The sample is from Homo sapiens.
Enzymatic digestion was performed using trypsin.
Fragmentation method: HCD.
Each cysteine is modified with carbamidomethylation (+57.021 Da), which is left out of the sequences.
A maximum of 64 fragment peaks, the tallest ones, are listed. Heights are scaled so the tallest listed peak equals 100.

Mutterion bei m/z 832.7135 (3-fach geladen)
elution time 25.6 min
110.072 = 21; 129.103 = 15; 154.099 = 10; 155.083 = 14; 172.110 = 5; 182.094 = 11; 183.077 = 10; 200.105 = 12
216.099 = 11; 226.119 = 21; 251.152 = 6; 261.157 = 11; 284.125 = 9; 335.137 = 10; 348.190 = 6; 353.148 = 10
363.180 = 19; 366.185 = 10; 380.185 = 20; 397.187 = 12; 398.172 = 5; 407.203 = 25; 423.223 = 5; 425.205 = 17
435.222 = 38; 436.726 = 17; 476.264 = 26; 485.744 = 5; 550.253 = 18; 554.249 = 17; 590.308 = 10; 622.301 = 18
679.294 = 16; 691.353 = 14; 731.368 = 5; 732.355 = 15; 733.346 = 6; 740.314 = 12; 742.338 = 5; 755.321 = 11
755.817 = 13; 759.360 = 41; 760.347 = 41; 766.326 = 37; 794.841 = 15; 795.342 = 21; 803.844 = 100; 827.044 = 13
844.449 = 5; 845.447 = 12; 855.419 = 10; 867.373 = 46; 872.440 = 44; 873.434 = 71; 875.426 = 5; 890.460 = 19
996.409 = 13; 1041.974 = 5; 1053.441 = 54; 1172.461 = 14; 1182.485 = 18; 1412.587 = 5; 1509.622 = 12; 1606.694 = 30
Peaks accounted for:
110.07  immonium H
129.10  y1-H2O
172.11  a2
182.09  b2-H2O
183.08  b2-NH3
200.11  b2
216.10  int(TN)
226.12  int(PQ)
251.15  int(HL)
261.16  y2
284.13  b3-NH3
348.19  y3
363.18  int(PQH)
380.19  b7-H2O^2
397.19  b4-H2O
398.17  b4-NH3
425.21  int(PPTE)
435.22  y4
436.73  b8-H2O^2
476.26  int(PQHL)
485.74  b9-NH3^2
550.25  y5
554.25  int(PPTEE)
622.30  b6-H2O
679.29  y6
742.34  b14-NH3^2
755.32  y14^2
755.82  y14^2 isotope
759.36  b7-H2O
760.35  b7-NH3
766.33  y7
794.84  y15-H2O^2
795.34  y15-NH3^2
803.84  y15^2
827.04  prec-NH3^3
867.37  y8
872.44  b8-H2O
873.43  b8-NH3
890.46  b8
996.41  y9
1053.44  y10
1182.49  y11
1412.59  y13
1509.62  y14
1606.69  y15
Proposed peptide: QATNPQHLPPTEEGETSEDSSNK, 99%
Mods: none
Formula: C101H158N30O44
Share of listed intensity explained: 83%
Species: Homo sapiens
Residues the ladder does not order: Q1-A2, T3-L8, T11-E12, N22-K23